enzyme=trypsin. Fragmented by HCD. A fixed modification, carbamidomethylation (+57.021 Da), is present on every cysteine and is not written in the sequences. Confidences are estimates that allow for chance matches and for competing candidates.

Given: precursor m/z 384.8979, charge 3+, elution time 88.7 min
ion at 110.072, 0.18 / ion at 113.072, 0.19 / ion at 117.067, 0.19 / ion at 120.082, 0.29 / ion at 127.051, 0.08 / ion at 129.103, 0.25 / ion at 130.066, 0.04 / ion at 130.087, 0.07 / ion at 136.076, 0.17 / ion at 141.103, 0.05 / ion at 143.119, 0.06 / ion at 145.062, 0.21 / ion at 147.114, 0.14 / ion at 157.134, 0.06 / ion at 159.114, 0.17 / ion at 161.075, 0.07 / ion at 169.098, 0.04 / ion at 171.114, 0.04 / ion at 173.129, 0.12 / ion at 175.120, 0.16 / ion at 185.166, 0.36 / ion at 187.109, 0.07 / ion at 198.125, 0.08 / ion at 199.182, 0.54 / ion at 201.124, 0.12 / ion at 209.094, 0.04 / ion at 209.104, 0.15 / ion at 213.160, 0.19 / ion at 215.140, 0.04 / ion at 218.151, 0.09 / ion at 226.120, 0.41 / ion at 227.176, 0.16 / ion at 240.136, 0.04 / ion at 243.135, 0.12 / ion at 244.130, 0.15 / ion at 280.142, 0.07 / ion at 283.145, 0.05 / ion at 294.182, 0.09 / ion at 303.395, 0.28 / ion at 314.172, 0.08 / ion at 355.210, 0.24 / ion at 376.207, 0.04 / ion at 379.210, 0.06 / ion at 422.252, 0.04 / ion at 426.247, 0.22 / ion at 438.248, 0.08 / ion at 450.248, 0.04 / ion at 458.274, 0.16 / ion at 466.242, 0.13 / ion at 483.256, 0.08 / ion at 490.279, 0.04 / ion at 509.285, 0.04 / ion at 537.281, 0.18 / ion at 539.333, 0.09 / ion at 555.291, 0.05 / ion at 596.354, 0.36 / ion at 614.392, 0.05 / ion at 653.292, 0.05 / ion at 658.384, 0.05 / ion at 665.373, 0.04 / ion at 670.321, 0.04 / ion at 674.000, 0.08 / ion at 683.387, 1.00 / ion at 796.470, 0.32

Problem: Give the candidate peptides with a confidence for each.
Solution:
1. GSVLLSGLAHAK | firm, 99%

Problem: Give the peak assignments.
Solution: 110.072 = immonium H | 117.067 = a(2)+ | 127.051 = b(2)-H2O+ | 129.103 = y(1)-H2O+ | 130.087 = y(1)-NH3+ | 143.119 = int GL-CO | 145.062 = b(2)+ | 147.114 = y(1)+ | 159.114 = int SV-CO | 169.098 = int SV-H2O | 171.114 = int GL | 185.166 = int VL-CO | 187.109 = int SV | 199.182 = int LL-CO | 201.124 = y(2)-NH3+ | 209.104 = int AH | 213.160 = int VL | 218.151 = y(2)+ | 226.120 = b(3)-H2O+ | 227.176 = int LL | 244.130 = b(3)+ | 280.142 = int AHA | 355.210 = y(3)+ | 379.210 = int GLAH | 426.247 = y(4)+ | 539.333 = y(5)+ | 596.354 = y(6)+ | 665.373 = y(7)-H2O+ | 683.387 = y(7)+ | 796.470 = y(8)+